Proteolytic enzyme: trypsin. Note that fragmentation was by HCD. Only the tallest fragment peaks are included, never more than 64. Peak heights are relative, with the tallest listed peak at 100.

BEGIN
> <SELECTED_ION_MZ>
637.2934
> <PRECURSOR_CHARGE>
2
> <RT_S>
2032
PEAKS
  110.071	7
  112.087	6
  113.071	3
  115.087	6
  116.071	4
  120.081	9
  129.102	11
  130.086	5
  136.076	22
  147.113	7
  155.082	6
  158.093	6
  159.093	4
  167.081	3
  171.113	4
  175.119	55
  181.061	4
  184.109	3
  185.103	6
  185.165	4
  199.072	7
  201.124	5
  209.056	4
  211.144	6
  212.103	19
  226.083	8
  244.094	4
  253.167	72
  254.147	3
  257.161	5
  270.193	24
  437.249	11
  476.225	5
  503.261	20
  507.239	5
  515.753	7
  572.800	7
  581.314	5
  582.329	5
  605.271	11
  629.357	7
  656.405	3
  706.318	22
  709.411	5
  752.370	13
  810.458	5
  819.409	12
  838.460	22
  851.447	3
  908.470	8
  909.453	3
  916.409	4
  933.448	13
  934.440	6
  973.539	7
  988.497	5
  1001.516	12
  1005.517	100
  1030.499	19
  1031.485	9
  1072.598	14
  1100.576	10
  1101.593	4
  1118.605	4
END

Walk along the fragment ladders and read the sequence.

With m/z 637.2934 and charge 2+, the precursor has a neutral mass of 1272.572 Da.

y series, read from the C-terminus, beginning at water plus a proton (19.018):
y1 175.119: +156.101 = R
y3 476.225: +301.106 = a gap, perhaps D + W
y4 605.271: +129.046 = E
y5 706.318: +101.047 = T
y6 819.409: +113.091 = L/I
y7 933.448: +114.039 = N
y8 1030.499: +97.051 = P
From the last y ion up to MH+: 243.08 = a gap, perhaps D + Q, or E + N

Combined: <243.08>PNLTE<301.106>R. These steps give only the mass of each gap. L is written for L/I.

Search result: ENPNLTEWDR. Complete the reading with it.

The gap of 243.08 is EN, calculated 243.086.
The gap of 301.106 is WD, calculated 301.106.
Its calculated mass is 1272.573 Da, and the precursor gives 1272.572.

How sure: 0.99
Fragment annotation: imm(R-NH3) 112.09 | y1-NH3+ 158.09 | imm(W) 159.09 | y1+ 175.12 | b2-H2O+ 226.08 | b2+ 244.09 | y3+ 476.23 | y8-NH3++ 507.24 | y8++ 515.75 | y4+ 605.27 | y5+ 706.32 | y6+ 819.41 | y7+ 933.45 | y8+ 1030.50
Probably co-isolated: LRPGVWEYVR/2 at m/z 637.85, with b2+ 270.19 | y3+ 437.25 | y5+ 752.37 | b7+ 838.46 | y6+ 851.45 | y7+ 908.47 | y8+ 1005.52